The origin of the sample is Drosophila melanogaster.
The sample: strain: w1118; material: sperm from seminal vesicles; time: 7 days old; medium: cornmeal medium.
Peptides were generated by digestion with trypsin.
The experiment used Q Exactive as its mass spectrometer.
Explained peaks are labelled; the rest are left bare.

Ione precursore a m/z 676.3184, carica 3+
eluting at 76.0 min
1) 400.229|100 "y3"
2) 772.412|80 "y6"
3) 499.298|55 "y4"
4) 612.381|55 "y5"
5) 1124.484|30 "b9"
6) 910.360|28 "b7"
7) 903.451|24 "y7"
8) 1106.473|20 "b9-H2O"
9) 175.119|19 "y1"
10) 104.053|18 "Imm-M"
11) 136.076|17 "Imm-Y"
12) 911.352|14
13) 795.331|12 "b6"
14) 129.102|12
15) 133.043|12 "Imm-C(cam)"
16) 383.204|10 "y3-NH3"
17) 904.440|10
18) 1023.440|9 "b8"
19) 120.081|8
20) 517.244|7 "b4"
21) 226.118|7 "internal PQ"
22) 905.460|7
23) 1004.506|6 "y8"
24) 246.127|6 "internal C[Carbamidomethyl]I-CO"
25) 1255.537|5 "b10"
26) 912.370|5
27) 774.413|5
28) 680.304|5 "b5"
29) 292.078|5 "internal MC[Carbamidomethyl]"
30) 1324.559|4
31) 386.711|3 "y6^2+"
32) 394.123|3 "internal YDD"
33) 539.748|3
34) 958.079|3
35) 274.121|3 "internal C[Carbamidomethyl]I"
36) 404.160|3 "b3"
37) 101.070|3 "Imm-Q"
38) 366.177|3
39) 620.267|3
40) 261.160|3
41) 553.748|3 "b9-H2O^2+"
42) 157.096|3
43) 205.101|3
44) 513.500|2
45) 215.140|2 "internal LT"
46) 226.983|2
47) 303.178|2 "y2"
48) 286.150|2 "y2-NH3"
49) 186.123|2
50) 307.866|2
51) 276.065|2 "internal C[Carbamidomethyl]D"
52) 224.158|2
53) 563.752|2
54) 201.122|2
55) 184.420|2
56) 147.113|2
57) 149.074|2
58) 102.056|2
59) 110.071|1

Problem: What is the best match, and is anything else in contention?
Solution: KC[Carbamidomethyl]DLYDDLTMC[Carbamidomethyl]IVPQR, almost certain, 99%

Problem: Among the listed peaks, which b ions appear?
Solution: b3, b4, b5, b6, b7, b8, b9 and b10.

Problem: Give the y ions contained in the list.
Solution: y1, y2, y3, y4, y5, y6, y7 and y8.

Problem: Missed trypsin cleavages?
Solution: 1; cleavage was missed after K1.

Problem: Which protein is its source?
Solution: MIP05510p (CG12973, Q9VP43), residues 83 to 98.